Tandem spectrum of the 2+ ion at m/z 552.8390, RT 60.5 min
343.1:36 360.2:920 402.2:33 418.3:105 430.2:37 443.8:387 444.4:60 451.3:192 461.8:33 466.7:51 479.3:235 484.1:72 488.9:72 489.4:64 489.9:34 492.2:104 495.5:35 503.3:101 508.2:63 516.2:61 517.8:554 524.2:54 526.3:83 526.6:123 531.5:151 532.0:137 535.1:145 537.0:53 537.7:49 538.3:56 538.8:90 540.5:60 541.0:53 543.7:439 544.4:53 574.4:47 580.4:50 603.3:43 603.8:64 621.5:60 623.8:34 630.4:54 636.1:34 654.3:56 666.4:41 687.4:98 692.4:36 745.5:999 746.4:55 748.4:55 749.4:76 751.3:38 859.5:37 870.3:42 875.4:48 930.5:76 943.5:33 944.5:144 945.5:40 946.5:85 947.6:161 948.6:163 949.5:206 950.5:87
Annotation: 745.5 b4, 360.2 y4, 543.7 precursor-H2O(2+), 531.5 b2, 418.3 b1, 503.3 a2, 687.4 y7, 930.5 b7, 746.4 b4 M+1, 630.4 b3, 574.4 y6, 859.5 b6
First choice: (tmtpro)-LLVDGGAR [99%]
Molecular formula: C42[13C]7H86N12[15N]2O14; Mass error: +1.0 ppm; Matched intensity: 40%; Cleavages seen: 6 of 7; Source protein: Ketoreductase domain-containing protein (KY5_6062, A0A291QGZ1); Protein positions: 29-36; Species: Streptomyces formicae

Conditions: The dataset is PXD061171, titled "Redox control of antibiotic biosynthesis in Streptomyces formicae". Sampled organism(s): Streptomyces formicae. Recorded for this sample: material: whole-cell biomass; medium: SFM agar; time: 5 days growth. Digested with trypsin. Acquisition: CID on Orbitrap Eclipse. MS2 resolution: low (0.5 m/z tolerance).